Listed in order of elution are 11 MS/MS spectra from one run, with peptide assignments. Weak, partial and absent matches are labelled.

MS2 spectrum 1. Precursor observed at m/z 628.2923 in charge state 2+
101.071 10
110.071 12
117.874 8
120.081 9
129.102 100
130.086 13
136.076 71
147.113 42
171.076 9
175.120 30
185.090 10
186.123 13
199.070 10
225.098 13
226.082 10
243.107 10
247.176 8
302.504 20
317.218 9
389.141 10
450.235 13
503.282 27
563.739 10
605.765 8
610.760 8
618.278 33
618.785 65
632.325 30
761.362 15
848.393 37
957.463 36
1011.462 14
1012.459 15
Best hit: QNYSEEGEGLK picked at isotope +2 (99%)
Modified residues: none; Matched intensity: 72%
Assignments:
- 101.07: a1
- 129.10: y1-H2O
- 130.09: y1-NH3
- 136.08: immonium Y
- 147.11: y1
- 225.10: b2-H2O
- 226.08: b2-NH3
- 243.11: b2
- 317.22: y3
- 389.14: b3-NH3
- 503.28: y5
- 618.28: p-H2O++
- 618.79: p-H2O++ isotope
- 632.33: y6
- 761.36: y7
- 848.39: y8
- 1011.46: y9
- 1012.46: y9 isotope

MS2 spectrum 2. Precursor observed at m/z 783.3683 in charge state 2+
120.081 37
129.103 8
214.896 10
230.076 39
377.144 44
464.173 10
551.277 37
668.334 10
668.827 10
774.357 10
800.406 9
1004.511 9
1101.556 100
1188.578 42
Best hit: NDFSPSEEEQVRK picked at isotope +1 (90%)
Modified residues: none; Matched intensity: 92%; Protein: S-phase kinase-associated protein 1 (A0A7M6UCG8); Position in protein: 143-155; Protein's organism: Nasonia vitripennis
Assignments:
- 120.08: immonium F
- 129.10: y1-H2O
- 230.08: b2
- 377.14: b3
- 464.17: b4
- 551.28: y9++
- 668.33: y11++
- 774.36: p-NH3++
- 1004.51: y8
- 1101.56: y9
- 1188.58: y10

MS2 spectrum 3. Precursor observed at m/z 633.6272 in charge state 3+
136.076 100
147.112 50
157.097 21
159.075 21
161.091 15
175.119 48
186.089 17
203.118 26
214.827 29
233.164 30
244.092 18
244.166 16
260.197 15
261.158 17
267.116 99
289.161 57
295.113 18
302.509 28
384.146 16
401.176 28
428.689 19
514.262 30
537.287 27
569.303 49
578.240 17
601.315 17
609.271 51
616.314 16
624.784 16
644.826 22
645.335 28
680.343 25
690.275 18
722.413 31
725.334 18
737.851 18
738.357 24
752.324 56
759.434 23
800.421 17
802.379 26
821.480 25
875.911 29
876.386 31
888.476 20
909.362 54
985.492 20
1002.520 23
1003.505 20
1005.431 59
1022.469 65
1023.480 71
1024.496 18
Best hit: M[Oxidation]FEDASGAANEEQNKLK picked at isotope +1 (99%)
Modified residues: oxidation on M1; Matched intensity: 31%
Assignments:
- 147.11: y1
- 260.20: y2
- 267.12: a2
- 295.11: b2
- 537.29: y9++
- 601.32: y11++
- 644.83: y12++
- 680.34: y13++
- 690.28: b7-CH4SO
- 737.85: y14++
- 738.36: y14++ isotope
- 759.43: y6
- 802.38: y15++
- 875.91: y16++
- 876.39: b16++
- 888.48: y7
- 985.49: y8-NH3
- 1002.52: y8

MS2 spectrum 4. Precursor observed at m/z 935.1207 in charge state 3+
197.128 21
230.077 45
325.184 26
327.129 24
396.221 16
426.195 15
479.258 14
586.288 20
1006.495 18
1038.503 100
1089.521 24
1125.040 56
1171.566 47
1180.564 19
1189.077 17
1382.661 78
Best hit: DNPVQATPAGPEELPNPGTM[Oxidation]EDLHKK picked at isotope +2 (50%) or DNPVQATPAGPEELPNP[Oxidation]GTMEDLHKK picked at isotope +2 (10%) or another sequence or form (40%)
The peaks do not settle the modification site.
Assignments (first sequence):
- 197.13: int(PV)
- 230.08: b2
- 325.18: int(PVQ)
- 327.13: b3
- 396.22: int(PVQA)
- 426.20: b4
- 586.29: y10++
- 1006.50: y19-CH4SO++
- 1038.50: y19++
- 1171.57: y10
- 1382.66: y12

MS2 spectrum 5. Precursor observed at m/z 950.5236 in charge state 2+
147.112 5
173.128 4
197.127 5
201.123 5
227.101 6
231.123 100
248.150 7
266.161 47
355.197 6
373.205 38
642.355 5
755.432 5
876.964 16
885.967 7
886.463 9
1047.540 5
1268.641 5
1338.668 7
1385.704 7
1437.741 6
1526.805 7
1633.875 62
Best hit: KHPVVFAQLYELTPEK picked at isotope +1 (90%)
Modified residues: none; Matched intensity: 62%; Protein: Uncharacterized protein (A0A7M7TCT7); Position in protein: 270-285; Protein's organism: Nasonia vitripennis
Assignments:
- 147.11: y1
- 197.13: int(PV)
- 227.10: int(PE)
- 248.15: b2-H2O
- 266.16: b2
- 355.20: y3-H2O
- 373.21: y3
- 642.36: int(PVVFAQ)
- 876.96: b15++
- 885.97: y15++
- 886.46: y15++ isotope
- 1338.67: y11
- 1437.74: y12
- 1633.88: y14

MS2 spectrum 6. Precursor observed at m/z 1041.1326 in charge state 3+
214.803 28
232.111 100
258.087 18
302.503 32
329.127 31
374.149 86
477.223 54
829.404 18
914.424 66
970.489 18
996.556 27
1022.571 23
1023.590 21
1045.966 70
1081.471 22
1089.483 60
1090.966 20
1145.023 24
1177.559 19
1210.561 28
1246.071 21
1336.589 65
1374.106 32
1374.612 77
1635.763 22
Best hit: C[Carbamidomethyl]VNPC[Carbamidomethyl]AIQSPC[Carbamidomethyl]AQNAIC[Carbamidomethyl]YVSNHVAAC[Carbamidomethyl]R picked at isotope +1 (45%) or C[Carbamidomethyl]VNPC[Carbamidomethyl]AIQ[Deamidated]SPC[Carbamidomethyl]AQNAIC[Carbamidomethyl]YVSNHVAAC[Carbamidomethyl]R (15%) or another sequence or form (40%)
The extra dalton could be deamidation or an isotope peak.
Assignments (first sequence):
- 232.11: a2
- 329.13: int(PC[Carbamidomethyl]A)
- 374.15: b3
- 477.22: y4
- 914.42: y8
- 1045.97: y18++
- 1089.48: y19++
- 1336.59: y11
- 1374.11: y24++
- 1374.61: y24++ isotope

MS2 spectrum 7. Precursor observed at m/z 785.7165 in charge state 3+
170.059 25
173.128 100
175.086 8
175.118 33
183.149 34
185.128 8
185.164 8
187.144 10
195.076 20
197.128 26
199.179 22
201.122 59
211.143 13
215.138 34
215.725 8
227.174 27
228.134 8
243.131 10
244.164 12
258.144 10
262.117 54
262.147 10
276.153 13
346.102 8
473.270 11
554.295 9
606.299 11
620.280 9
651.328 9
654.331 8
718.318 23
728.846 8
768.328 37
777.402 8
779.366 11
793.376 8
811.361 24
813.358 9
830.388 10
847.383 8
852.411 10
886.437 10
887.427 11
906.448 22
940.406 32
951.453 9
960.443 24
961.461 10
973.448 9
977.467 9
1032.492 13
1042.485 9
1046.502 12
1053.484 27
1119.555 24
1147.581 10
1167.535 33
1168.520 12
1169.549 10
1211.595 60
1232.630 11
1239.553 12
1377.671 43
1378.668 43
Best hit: QM[Oxidation]SANSTKLPINIEC[Carbamidomethyl]FIDEK picked at isotope +1 (85%) or another sequence or form (15%)
Modified residues: oxidation on M2 and carbamidomethylation on C15; Matched intensity: 24%
Assignments:
- 258.14: y2-H2O
- 276.15: y2
- 346.10: b3-NH3
- 651.33: y5
- 779.37: p-H2O+++
- 811.36: y6
- 852.41: b15++
- 940.41: y7
- 960.44: b9-NH3
- 977.47: b9
- 1053.48: y8
- 1167.54: y9
- 1377.67: y11
- 1378.67: y11 isotope

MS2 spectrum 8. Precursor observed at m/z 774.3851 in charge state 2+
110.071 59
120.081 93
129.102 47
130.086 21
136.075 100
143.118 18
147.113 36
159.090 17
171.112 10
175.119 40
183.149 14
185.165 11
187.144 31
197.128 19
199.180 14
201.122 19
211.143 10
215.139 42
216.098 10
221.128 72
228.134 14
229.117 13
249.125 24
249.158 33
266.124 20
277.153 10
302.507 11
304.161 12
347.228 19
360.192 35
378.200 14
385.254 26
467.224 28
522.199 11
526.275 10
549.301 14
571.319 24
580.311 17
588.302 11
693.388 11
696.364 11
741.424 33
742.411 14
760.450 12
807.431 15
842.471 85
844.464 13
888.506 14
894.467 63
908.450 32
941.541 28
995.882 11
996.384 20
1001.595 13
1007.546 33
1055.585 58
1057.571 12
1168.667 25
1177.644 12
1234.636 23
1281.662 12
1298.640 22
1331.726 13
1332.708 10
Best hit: TFGSM[Oxidation]ISNLLYER picked at isotope +1 (99%)
Modified residues: oxidation on M5; Matched intensity: 35%; Protein: Proteasome subunit beta (100116439, A0A7M7G0S6); Position in protein: 86-98; Protein's organism: Nasonia vitripennis
Assignments:
- 120.08: immonium F
- 136.08: immonium Y
- 175.12: y1
- 221.13: a2
- 249.13: b2
- 304.16: y2
- 467.22: y3
- 522.20: b5-H2O
- 580.31: y4
- 693.39: y5
- 807.43: y6
- 894.47: y7
- 1007.55: y8
- 1234.64: y11-CH4SO
- 1298.64: y11

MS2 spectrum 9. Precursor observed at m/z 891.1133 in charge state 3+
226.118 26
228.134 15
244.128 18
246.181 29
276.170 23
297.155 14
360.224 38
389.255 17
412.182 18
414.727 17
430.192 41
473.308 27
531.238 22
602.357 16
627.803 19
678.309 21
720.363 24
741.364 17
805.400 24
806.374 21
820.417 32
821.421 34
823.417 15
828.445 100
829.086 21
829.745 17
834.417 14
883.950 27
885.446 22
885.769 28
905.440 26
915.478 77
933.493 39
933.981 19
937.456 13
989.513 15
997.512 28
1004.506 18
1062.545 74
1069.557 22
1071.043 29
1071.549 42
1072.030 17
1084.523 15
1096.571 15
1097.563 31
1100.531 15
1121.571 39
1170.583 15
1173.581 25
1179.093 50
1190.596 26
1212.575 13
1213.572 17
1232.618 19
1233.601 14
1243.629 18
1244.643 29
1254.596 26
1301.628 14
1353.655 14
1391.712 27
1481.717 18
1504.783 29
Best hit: ADKDTFQVVLDVQQFSPEEINVK with a sodium ion in place of a proton (+21.982 Da) (unlocalised) (90%)
Protein: SHSP domain-containing protein (100118132, A0A7M7G6A0); Position in protein: 91-113; Protein's organism: Nasonia vitripennis
Assignments:
- 228.13: int(QV)
- 244.13: int(DK)
- 246.18: y2
- 297.16: b3-H2O
- 360.22: y3
- 412.18: b4-H2O
- 414.73: y7++
- 430.19: b4
- 473.31: y4
- 531.24: b5
- 602.36: y5
- 627.80: b11++
- 678.31: b6
- 741.36: b13++
- 805.40: b14++
- 806.37: b7
- 828.45: y7
- 829.09: y21+++
- 834.42: y14++
- 883.95: y15++
- 885.45: p-NH3+++
- 905.44: b8
- 915.48: y8
- 933.49: y16++
- 997.51: y17++
- 1004.51: b9
- 1062.55: y9
- 1071.04: y18++
- 1071.55: y18++ isotope
- 1121.57: y19++
- 1170.58: y20-NH3++
- 1173.58: y10-NH3
- 1179.09: y20++
- 1190.60: y10
- 1213.57: b21++
- 1254.60: b11
- 1301.63: y11-NH3
- 1353.66: b12
- 1481.72: b13

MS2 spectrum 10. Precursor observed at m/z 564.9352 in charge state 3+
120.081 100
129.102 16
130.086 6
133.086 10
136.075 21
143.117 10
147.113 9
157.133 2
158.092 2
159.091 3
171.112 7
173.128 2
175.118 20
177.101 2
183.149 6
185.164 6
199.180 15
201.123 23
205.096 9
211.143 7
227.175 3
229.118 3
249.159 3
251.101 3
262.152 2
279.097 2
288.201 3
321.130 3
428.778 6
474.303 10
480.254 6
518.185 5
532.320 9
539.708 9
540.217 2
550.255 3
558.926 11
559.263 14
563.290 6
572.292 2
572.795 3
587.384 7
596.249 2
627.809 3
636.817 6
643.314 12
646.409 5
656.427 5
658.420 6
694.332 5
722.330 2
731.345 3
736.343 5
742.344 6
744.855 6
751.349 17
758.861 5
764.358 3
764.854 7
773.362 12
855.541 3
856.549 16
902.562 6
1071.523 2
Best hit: FGTDESVFNAILVSR with a calcium ion in place of two protons (+37.947 Da); the site is not settled (90%)
Assignments:
- 120.08: immonium F
- 158.09: y1-NH3
- 175.12: y1
- 177.10: a2
- 199.18: int(IL-CO)
- 205.10: b2
- 227.18: int(IL)
- 262.15: y2
- 474.30: y4
- 558.93: p-H2O+++
- 559.26: p-NH3+++
- 587.38: y5
- 627.81: y11-H2O++
- 636.82: y11++
- 658.42: y6
- 694.33: y12++
- 736.34: y13-NH3++
- 744.86: y13++
- 764.36: y14-H2O++
- 764.85: y14-NH3++
- 773.36: y14++

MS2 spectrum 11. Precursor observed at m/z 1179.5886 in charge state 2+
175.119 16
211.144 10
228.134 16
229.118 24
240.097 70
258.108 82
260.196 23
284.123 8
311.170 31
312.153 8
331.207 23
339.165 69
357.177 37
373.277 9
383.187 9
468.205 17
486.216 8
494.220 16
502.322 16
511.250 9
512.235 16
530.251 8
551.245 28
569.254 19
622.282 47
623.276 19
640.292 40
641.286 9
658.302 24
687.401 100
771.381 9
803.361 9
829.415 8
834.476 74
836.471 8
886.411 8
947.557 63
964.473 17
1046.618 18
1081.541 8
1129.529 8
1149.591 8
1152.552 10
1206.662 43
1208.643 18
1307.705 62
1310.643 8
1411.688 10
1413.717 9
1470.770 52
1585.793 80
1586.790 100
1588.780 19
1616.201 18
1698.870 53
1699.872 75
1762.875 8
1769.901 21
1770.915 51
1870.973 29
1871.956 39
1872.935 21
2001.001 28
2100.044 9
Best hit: EQVETALDYTC[Carbamidomethyl]VLFGQEILK picked at isotope +2 (99%)
Modified residues: carbamidomethylation on C11; Matched intensity: 72%; Protein: Transaldolase (100115508, A0A7M7H4K4); Position in protein: 78-97; Protein's organism: Nasonia vitripennis
Assignments:
- 228.13: int(QV)
- 229.12: int(VE)
- 240.10: b2-H2O
- 258.11: b2
- 260.20: y2
- 339.17: b3-H2O
- 357.18: b3
- 373.28: y3
- 468.21: b4-H2O
- 486.22: b4
- 502.32: y4
- 569.25: b5-H2O
- 640.29: b6-H2O
- 641.29: b6-NH3
- 658.30: b6
- 687.40: y6
- 771.38: b7
- 834.48: y7
- 886.41: b8
- 947.56: y8
- 1046.62: y9
- 1206.66: y10
- 1307.71: y11
- 1470.77: y12
- 1585.79: y13
- 1586.79: y13 isotope
- 1698.87: y14
- 1699.87: y14 isotope
- 1769.90: y15
- 1770.92: y15 isotope
- 1870.97: y16

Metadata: The sample was sourced from Nasonia vitripennis. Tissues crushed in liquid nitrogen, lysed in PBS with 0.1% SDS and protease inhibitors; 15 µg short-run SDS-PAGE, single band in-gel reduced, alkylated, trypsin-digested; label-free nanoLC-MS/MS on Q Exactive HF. Enzyme used for proteolysis: trypsin. Acquisition instrument: Q Exactive HF.